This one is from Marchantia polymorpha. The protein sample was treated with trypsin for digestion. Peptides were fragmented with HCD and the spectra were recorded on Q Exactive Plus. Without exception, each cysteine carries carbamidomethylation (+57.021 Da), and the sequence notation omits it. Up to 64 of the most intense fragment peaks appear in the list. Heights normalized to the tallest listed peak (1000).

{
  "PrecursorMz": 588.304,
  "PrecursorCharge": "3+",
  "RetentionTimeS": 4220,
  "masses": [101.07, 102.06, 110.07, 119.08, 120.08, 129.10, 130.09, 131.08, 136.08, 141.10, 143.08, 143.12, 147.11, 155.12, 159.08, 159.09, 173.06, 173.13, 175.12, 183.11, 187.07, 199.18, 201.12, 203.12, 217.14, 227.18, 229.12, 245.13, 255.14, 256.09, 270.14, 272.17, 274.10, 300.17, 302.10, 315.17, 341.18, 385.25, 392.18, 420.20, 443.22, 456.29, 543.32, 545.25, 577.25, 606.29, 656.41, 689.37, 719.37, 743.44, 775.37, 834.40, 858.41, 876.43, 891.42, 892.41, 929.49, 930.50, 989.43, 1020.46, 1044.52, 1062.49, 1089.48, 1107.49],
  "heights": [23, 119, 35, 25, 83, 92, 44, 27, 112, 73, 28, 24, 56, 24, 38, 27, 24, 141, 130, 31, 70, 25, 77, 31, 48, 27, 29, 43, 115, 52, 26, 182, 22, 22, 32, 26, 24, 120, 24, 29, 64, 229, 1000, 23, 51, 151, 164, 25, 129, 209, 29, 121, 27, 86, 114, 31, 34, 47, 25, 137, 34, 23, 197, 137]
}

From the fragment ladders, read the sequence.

Precursor at m/z 588.304 and 3+, hence neutral mass 1761.890 Da.

y series, reading in from the C-terminus, initial value water plus a proton (19.018):
y1 175.12: +156.10 = R
y2 272.17: +97.05 = P
y3 385.25: +113.08 = L/I
y4 456.29: +71.04 = A
y5 543.32: +87.03 = S
y6 656.41: +113.09 = L/I
y7 743.44: +87.03 = S
y(n) 1044.52: +301.08 = a gap, not read here
What is left from the last y ion to MH+: 718.38 = a gap, not read here

b ladder, read from the N-terminal end, beginning with a proton (1.007):
b(n) 315.17: +314.16 = perhaps K + W (order unknown)
b(n) 443.22: +128.05 = perhaps Q, or A + G (order unknown)
b(n) 606.29: +163.07 = Y
b(n) 719.37: +113.08 = L/I
b(n) 834.40: +115.03 = a mass that would fit D
b(n) 891.42: +57.02 = G
b(n) 1020.46: +129.04 = E
b(n) 1107.49: +87.03 = S

Result: <gap 314.16><gap 128.05>YL<gap 115.03>GESLSALPR, incomplete where a mass is shown. Each L may be isoleucine.

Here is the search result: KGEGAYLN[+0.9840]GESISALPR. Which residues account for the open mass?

314.16: KGE, 314.159 by calculation
128.05: GA, 128.059 by calculation
115.03: N[+0.9840], 115.027 by calculation
Peptide mass: 1761.890 Da (calculated).

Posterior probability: 0.99
Fragment matches: E immonium = 102.06 | internal SA-28 = 131.08 | Y immonium = 136.08 | internal SA = 159.08 | internal N[+0.9840]G = 173.06 | internal SI-28 = 173.13 | y1 = 175.12 | internal SI-18 = 183.11 | internal GE = 187.07 | internal SI = 201.12 | internal LN[+0.9840] = 229.12 | y2-17 = 255.14 | internal GES-18 = 256.09 | y2 = 272.17 | internal GES = 274.10 | internal N[+0.9840]GE = 302.10 | b3 = 315.17 | y3 = 385.25 | internal YLN[+0.9840] = 392.18 | b5 = 443.22 | y4 = 456.29 | y5 = 543.32 | b11-18(2+) = 545.25 | b6 = 606.29 | y6 = 656.41 | b7 = 719.37 | y7 = 743.44 | b8 = 834.40 | b9 = 891.42 | b10 = 1020.46 | y10 = 1044.52 | b11-18 = 1089.48 | b11 = 1107.49